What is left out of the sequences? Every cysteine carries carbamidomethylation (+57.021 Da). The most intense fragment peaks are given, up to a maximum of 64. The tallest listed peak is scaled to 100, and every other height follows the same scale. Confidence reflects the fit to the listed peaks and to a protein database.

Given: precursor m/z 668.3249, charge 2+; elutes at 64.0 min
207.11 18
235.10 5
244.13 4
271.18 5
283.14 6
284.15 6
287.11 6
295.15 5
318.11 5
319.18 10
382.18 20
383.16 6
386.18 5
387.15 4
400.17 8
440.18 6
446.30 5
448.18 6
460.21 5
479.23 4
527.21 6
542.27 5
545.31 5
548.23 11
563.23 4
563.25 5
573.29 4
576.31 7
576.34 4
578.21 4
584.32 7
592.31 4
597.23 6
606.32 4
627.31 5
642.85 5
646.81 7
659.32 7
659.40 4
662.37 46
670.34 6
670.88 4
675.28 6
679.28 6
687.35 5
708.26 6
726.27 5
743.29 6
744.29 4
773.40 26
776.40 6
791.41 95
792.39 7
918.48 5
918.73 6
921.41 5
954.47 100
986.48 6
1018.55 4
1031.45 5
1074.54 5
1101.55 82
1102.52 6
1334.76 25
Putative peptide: SFFYESESVLK
Confidence: near certain
Next best: -
Mass error: -3.1 ppm | Share of listed intensity explained: 59% | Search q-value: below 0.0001 | Source protein: Lipid A deacylase LpxR family protein (SAMN05444388_111132, A0A1M5TH62) | Taxon: Flavobacterium johnsoniae
Matched peaks:
207.11 18 a2
235.10 5 ?
244.13 4 ?
271.18 5 ?
283.14 6 ?
284.15 6 ?
287.11 6 ?
295.15 5 int. FF
318.11 5 ?
319.18 10 ?
382.18 20 b3
383.16 6 ?
386.18 5 ?
387.15 4 ?
400.17 8 ?
440.18 6 int. FYE
446.30 5 y4
448.18 6 ?
460.21 5 ?
479.23 4 ?
527.21 6 int. FYES
542.27 5 y9-18^2+
545.31 5 ?
548.23 11 ?
563.23 4 ?
563.25 5 ?
573.29 4 ?
576.31 7 ?
576.34 4 ?
578.21 4 ?
584.32 7 ?
592.31 4 ?
597.23 6 ?
606.32 4 ?
627.31 5 ?
642.85 5 ?
646.81 7 ?
659.32 7 precursor-18^2+
659.40 4 ?
662.37 46 y6
670.34 6 ?
670.88 4 ?
675.28 6 ?
679.28 6 ?
687.35 5 ?
708.26 6 ?
726.27 5 ?
743.29 6 b6-18
744.29 4 ?
773.40 26 y7-18
776.40 6 ?
791.41 95 y7
792.39 7 ?
918.48 5 ?
918.73 6 ?
921.41 5 ?
954.47 100 y8
986.48 6 ?
1018.55 4 ?
1031.45 5 ?
1074.54 5 ?
1101.55 82 y9
1102.52 6 ?
1334.76 25 ?

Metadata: The biological source of the sample is Flavobacterium johnsoniae. Sample conditions: medium: CYE medium. Protease used: trypsin. Mass spectrometer used: timsTOF Pro.